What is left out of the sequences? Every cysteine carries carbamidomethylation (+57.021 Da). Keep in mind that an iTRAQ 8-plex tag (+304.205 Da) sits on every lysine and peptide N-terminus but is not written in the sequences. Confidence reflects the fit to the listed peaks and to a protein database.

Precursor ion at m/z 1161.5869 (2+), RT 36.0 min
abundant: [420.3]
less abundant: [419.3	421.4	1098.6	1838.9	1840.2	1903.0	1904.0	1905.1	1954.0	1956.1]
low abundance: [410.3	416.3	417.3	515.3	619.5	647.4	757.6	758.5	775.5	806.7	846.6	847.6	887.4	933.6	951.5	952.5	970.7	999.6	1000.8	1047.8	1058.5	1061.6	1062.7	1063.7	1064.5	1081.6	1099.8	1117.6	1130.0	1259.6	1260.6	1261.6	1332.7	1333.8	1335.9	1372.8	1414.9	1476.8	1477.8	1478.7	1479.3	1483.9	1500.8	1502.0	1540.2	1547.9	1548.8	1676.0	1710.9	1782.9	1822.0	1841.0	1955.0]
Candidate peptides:
* N[+0.9840]GAVQAGSAVVLQGGEEM[+15.9949]QR: 0.65
Observed mass: 2321.159 Da
Peaks accounted for:
b1	420.3
y19	1903.0
y19 iso1	1904.0
b1 iso1	421.4
y9	1063.7
b11	1259.6
y14	1476.8
b5-17	758.5
b11 iso1	1260.6
b13-17	1483.9
b12	1372.8
y9 iso1	1064.5
b5	775.5
y15	1547.9
y14 iso1	1477.8
y16	1676.0
b4	647.4
y15 iso1	1548.8
b9	1061.6

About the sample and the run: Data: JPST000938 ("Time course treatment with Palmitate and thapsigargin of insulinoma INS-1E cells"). Species sampled: Rattus rattus. Sample details: material: INS-1E insulinoma cells; strain: INS-1E. Proteins were proteolysed with trypsin. The measurements used LTQ Orbitrap Velos as the mass spectrometer and CID for fragmentation. MS2 resolution: low (0.5 m/z tolerance).